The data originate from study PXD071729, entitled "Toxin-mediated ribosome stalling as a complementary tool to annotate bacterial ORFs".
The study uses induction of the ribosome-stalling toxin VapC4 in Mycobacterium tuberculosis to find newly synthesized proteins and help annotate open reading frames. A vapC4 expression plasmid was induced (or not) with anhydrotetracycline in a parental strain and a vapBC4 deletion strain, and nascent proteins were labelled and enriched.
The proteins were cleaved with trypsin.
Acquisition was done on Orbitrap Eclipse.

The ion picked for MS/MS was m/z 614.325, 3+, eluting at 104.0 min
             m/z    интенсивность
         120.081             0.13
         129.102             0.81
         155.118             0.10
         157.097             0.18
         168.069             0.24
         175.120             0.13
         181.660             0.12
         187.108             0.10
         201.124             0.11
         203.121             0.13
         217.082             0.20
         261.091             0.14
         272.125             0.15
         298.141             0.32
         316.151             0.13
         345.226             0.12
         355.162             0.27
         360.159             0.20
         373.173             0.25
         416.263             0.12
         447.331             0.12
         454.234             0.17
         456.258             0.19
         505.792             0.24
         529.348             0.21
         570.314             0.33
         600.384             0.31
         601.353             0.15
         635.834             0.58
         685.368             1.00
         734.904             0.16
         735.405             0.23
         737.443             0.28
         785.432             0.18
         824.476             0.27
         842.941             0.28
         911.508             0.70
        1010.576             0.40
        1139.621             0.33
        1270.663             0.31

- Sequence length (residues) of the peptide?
  Length: 18 residues.

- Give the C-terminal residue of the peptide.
  Arginine, i.e. R.

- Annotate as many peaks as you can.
  175.120 is y1 +R, 345.226 is y3 +LG, 416.263 is y4 +A, 529.348 is y5 +L, 600.384 is y6 +A, 737.443 is y7 +H, 824.476 is y8 +S, 911.508 is y9 +S, 456.258 is y9 2+, 1010.576 is y10 +V, 505.792 is y10 2+, 1139.621 is y11 +E, 570.314 is y11 2+, 1270.663 is y12 +M, 635.834 is y12 2+, 685.368 is y13 2+ +V, 734.904 is y14 2+ +V, 785.432 is y15 2+ +T, 842.941 is y16 2+ +D, 157.097 is b2 +GV, 272.125 is b3 +D, 373.173 is b4 +T, 355.162 is b4-H2O, 454.234 is b5-H2O, 129.102 is a2, 187.108 is internal-VS, 201.124 is internal-TV, 217.082 is internal-DT, 261.091 is internal-ME, 298.141 is internal-VDT-H2O, 316.151 is internal-VDT, 360.159 is internal-VME, 735.405 is y14 2+ isotope

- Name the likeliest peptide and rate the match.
  GVDTVVMEVSSHALALGR
Certainty: 99%

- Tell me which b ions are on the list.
  b2, b3 and b4.